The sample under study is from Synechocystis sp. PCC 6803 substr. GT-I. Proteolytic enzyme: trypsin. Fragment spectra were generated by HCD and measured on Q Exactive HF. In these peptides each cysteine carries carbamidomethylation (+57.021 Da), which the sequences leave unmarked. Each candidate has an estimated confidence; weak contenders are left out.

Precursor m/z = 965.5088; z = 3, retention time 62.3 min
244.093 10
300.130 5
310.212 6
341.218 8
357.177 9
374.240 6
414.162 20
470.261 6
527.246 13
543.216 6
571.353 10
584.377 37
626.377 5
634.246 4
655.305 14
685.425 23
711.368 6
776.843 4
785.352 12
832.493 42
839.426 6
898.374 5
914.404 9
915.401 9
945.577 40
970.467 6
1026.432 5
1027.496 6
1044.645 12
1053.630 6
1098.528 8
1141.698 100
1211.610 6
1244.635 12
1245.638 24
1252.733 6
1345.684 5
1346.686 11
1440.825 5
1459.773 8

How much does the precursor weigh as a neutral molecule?
The calculation (m/z − 1.00728) × 3 returns 2893.505 Da.

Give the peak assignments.
374.240 y4; 584.377 y6 +PL; 685.425 y7 +T; 832.493 y8 +F; 945.577 y9 +I; 1044.645 y10 +V; 1141.698 y11 +P; 571.353 y11++; 1440.825 y14 +GNQ; 711.368 b7; 839.426 b8 +Q; 970.467 b9 +M; 1098.528 b10 +Q; 1211.610 b11 +L; 1252.733 y12-NH3; 626.377 y12-H2O++; 1346.686 y25-H2O++; 300.130 internal GNQ; 310.212 internal PVI; 414.162 internal PSND; 527.246 internal PSNDI; 655.305 internal PSNDIQ

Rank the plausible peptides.
ALPSNDIQMQLNEGNQPVIFTPLGGLK - confident, 99%
Probable co-eluting peptide: GADLLLTPELALCGYPPK, charge 2, m/z 964.51; its peaks: 244.093 b3; 341.218 y3; 357.177 b4; 470.261 b5; 1244.635 y11; 1345.684 y12